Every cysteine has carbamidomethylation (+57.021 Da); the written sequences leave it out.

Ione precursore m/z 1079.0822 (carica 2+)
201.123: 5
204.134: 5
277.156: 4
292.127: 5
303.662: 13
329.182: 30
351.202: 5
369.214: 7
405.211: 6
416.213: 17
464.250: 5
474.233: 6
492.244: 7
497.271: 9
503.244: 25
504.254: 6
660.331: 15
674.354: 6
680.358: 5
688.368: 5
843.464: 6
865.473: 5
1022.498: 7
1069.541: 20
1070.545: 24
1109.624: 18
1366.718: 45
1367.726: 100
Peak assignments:
201.123 b2
204.134 y2
277.156 int YL
292.127 int QY
329.182 b3
369.214 int AISP
405.211 int QYL
416.213 y4
464.250 a4
474.233 b4-18
492.244 b4
503.244 y5
674.354 b6-18
1069.541 y11
1070.545 y11 iso1
1366.718 y14
Call: TVQYLSVPSLPEGVAISPDGK
Conf.: probable, 90%
Calculated mass: 2156.1365 Da | Precursor mass error: +6.2 ppm | Backbone bonds with an ion: 8 of 20 | Residues whose order the peaks leave open: T1-V2, L5-V7, P8-L10, P11-I16, P18-D19, G20-K21

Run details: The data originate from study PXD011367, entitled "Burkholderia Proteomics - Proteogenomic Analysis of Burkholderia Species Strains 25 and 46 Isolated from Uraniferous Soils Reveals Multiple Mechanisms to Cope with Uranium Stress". Taxon: Burkholderia sp. H5.7(2011). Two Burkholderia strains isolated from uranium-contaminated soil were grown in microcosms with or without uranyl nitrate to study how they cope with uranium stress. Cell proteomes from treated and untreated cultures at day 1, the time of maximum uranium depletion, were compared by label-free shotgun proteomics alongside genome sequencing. Sample details: strain: SRS-46; genome: SAMN08567954; material: cells; treatment: uranyl nitrate; dose: 1000 µM uranium; time: 1 day; medium: 4 M medium with 0.04% yeast extract. Digestion protease: trypsin. Tandem mass spectra were obtained on Q Exactive.